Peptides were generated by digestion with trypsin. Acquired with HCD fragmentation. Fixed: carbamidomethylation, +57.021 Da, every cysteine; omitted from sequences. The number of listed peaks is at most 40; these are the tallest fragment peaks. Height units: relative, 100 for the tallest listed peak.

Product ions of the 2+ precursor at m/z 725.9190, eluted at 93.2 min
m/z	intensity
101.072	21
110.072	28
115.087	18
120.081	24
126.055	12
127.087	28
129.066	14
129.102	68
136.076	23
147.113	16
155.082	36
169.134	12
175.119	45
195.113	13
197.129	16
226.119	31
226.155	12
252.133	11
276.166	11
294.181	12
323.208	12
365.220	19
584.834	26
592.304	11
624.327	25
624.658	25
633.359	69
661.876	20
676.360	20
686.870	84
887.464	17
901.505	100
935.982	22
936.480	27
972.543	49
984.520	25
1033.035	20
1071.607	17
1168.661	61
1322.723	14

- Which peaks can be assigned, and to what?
  120.081: F immonium, 175.119: y1, 252.133: internal GPP, 294.181: internal PPV, 323.208: internal PKP, 365.220: internal PPVA, 584.834: y10^2+, 633.359: y11^2+, 661.876: y12^2+, 676.360: y5, 901.505: y7, 972.543: y8, 1071.607: y9, 1168.661: y10, 1322.723: y12

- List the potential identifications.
  KGPPVAPKPAWFR
Conf.: 0.99

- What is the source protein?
  Pro-interleukin-16 (IL16, Q14005), residues 781 to 793.